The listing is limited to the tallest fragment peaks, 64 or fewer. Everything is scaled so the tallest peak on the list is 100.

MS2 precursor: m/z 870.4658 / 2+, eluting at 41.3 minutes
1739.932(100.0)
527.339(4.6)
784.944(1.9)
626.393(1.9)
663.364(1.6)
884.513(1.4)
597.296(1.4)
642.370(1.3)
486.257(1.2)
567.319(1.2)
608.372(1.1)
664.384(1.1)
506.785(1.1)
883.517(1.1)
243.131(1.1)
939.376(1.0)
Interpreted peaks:
527.339,y4
642.370,y5
883.517,y8
506.785,y9^2
597.296,b6-H2O
1739.932,precursor
Proposed peptides:
  GDEIVTIEGLADVRPR - highly likely, 90%
Molecular formula: C74H126N22O26 | Calculated monoisotopic mass: 1738.9214 Da | Mass error: -2.5 ppm | Explained intensity: 89% | Bonds covered: 4 of 15 | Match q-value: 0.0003 | Observed mass: 1738.917 Da

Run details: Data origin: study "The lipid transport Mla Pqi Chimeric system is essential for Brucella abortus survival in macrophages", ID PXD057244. The sample is from Brucella abortus. Recorded for this sample: material: cell lysate; extract: Strep-tag affinity pull-down of MpcA (MagStrep XT beads). Cleavage enzyme: trypsin. The mass spectrometer used for acquisition was timsTOF Pro.